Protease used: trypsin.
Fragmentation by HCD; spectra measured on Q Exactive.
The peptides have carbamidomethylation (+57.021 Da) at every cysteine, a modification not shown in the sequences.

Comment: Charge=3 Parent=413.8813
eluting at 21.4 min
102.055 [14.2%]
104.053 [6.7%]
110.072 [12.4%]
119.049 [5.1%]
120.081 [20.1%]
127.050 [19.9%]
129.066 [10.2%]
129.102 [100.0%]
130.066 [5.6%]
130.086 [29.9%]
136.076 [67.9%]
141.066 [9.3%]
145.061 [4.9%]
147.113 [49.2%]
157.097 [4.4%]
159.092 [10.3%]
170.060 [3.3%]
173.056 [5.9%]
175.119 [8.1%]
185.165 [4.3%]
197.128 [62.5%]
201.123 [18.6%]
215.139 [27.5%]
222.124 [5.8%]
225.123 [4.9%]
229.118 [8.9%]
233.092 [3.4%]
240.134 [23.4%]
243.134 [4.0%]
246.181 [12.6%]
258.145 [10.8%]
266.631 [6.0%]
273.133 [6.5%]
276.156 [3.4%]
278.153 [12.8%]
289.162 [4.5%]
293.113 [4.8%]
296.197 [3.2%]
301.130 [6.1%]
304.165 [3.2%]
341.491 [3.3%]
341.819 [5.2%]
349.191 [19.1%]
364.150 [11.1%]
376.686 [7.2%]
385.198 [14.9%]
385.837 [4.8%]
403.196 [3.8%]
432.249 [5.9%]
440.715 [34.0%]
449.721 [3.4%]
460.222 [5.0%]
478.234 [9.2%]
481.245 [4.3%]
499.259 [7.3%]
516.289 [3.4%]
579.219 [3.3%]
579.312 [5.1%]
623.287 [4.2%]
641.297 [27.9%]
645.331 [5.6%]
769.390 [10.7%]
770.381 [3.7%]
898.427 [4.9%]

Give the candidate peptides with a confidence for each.
* ELVEKYEAMK, 0.99

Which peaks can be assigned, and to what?
a1 (102.055); immonium M (104.053); y1-18 (129.102); y1-17 (130.086); immonium Y (136.076); y1 (147.113); int(VE-28) (201.123); a2 (215.139); b2-18 (225.123); int(VE) (229.118); int(EK-18) (240.134); b2 (243.134); int(EK) (258.145); y2 (278.153); int(YE) (293.113); y3 (349.191); int(YEA) (364.150); y6-17^2 (376.686); y6^2 (385.198); y7-18^2 (440.715); y7^2 (449.721); y4-18 (460.222); y4 (478.234); y8^2 (499.259); y5-18 (623.287); y5 (641.297); y6 (769.390); y7 (898.427)

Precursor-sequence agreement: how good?
m/z (calc) = 413.8812; error = +0.3 ppm.

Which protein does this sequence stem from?
Apolipoprotein A-II (LOC106605687, A0A1S3RYP1), residues 70 to 79 (other genes whose proteins hold it: 1).

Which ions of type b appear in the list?
b2.

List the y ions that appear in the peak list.
y1, y2, y3, y4, y5, y6, y7 and y8.